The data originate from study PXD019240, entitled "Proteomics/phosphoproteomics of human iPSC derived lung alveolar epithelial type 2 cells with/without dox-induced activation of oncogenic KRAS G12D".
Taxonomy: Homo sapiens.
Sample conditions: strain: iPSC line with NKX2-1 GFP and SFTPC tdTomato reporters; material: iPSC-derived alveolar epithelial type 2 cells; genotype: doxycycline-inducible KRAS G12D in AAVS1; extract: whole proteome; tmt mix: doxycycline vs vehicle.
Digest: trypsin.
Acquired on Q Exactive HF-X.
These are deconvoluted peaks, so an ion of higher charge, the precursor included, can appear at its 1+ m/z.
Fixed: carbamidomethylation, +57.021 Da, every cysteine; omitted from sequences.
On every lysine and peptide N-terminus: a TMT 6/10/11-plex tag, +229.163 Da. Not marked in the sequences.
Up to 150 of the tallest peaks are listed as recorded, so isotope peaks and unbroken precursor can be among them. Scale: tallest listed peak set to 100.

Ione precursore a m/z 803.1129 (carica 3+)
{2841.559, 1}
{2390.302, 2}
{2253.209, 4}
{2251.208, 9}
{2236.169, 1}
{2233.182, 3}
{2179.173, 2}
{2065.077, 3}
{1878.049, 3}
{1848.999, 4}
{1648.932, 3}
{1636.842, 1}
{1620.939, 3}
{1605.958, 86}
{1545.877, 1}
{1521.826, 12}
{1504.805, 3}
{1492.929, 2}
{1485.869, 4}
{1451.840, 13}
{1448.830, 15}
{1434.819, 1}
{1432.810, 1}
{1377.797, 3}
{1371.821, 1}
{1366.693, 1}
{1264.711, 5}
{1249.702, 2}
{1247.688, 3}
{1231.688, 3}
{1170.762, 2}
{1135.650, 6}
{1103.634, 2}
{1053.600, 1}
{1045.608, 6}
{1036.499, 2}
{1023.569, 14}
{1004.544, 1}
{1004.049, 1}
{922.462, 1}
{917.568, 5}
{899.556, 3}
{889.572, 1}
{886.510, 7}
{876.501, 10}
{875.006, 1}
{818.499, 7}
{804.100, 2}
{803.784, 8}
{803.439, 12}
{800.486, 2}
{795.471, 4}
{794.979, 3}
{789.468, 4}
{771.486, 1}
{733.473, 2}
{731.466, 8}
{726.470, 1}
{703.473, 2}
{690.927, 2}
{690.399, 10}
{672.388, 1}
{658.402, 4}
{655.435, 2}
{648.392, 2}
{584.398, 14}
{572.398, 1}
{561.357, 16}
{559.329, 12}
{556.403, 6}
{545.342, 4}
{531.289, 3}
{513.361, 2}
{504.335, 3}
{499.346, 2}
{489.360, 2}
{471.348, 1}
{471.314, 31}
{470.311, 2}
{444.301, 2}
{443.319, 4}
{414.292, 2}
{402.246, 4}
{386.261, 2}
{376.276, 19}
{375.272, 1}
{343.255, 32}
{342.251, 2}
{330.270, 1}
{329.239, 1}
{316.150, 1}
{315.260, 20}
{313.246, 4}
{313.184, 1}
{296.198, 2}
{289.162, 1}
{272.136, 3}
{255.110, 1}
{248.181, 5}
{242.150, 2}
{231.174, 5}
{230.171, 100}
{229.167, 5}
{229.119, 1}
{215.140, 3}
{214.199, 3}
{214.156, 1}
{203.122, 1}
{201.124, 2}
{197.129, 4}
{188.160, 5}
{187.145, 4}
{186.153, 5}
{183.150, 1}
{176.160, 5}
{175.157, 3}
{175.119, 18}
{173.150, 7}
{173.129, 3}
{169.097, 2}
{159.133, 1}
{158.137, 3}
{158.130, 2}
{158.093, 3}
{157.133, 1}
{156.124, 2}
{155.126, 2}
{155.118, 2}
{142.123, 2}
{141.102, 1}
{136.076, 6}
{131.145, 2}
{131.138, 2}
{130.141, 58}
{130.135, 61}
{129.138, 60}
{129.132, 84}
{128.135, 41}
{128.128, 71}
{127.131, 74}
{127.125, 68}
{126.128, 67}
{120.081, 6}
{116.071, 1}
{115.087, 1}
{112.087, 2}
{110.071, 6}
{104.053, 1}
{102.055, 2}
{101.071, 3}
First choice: ITDVLDQKNYVEELNR
Posterior probability: 0.99
PTMs: only the fixed ones
Formula: C100[13C]8H177N25[15N]2O34
Calculated mass: 2406.3160 Da
Precursor mass error: +0.3 ppm
Matched intensity: 63%
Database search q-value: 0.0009
Protein's organism: Homo sapiens
Measured neutral mass: 2406.317 Da
Fragment assignments: y1 +R = 175.119, y2 +N = 289.162, y3 +L = 402.246, y4 +E = 531.289, y7 +YVE = 922.462, y8 +N = 1036.499, y10 +QK = 1521.826, y11 +D = 1636.842, y13 +VL = 1848.999, y15 +TD = 2065.077, b1 +I = 343.255, b2 +T = 444.301, b3 +D = 559.329, b4 +V = 658.402, b5 +L = 771.486, b6 +D = 886.510, b8 +QK = 1371.821, b9 +N = 1485.869, b10 +Y = 1648.932, y1-17 = 158.093, y2-17 = 272.136, y10-17 = 1504.805, a1 = 315.260, a10 = 1620.939, int TDV = 316.150, immonium Q = 101.071, immonium E = 102.055, immonium R-17 = 112.087, immonium Y = 136.076, tag ion = 230.171, tag reporter = 126.128, tag reporter = 127.125, tag reporter = 127.131, tag reporter = 128.128, tag reporter = 128.135, tag reporter = 129.132, tag reporter = 129.138, tag reporter = 130.135, tag reporter = 130.141, tag reporter = 131.138, tag reporter = 131.145, tag ion M+1 = 231.174